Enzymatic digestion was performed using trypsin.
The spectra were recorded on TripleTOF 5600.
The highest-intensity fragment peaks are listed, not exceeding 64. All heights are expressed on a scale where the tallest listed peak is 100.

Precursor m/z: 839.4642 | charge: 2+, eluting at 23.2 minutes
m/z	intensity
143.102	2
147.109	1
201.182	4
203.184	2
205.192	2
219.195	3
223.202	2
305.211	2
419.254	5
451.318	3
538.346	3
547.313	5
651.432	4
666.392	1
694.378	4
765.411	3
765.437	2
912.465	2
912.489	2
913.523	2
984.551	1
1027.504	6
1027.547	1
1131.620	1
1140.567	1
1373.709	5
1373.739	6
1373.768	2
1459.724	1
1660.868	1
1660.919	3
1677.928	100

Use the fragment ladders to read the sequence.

The precursor is at m/z 839.4642, its charge is 2+, and its neutral mass is 1676.914 Da.

We read the y series from the C-terminus, starting from water plus a proton (19.018):
y1 451.318: +432.300 = K(+304.21)
y2 538.346: +87.028 = S
y3 651.432: +113.086 = L/I
y5 913.523: +262.091 = a gap, perhaps D + F, or M + M
y6 984.551: +71.028 = A
y7 1131.620: +147.069 = F
Intact peptide (MH+) less the final y ion: 546.30 = a gap, perhaps N + Q, after taking off the terminal +304.21

b ladder from the N-terminus, baseline proton = 1.007:
b1 419.254: +418.247 = N with the terminal +304.21
b2 547.313: +128.059 = Q
b3 694.378: +147.065 = F
b4 765.411: +71.033 = A
b5 912.489: +147.078 = F
b6 1027.504: +115.015 = D
From: last b ion; to: whole peptide (MH+ - H2O); difference: 632.41 = a stretch that the mass alone does not identify

The spectrum is assigned to (+304.21)-NQFAFDLSK(+304.21), calculated mass 1676.935 Da. The steps do not tell L from I, so the letters chosen there are not shown by the ladders.

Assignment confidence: 0.99
What each peak is: cleaved tag 305.211, b1 419.254, y1 451.318, y2 538.346, b2 547.313, y3 651.432, a3 666.392, b3 694.378, b4 765.411, b5 912.489, y5 913.523, y6 984.551, b6 1027.504, y7 1131.620, precursor 1677.928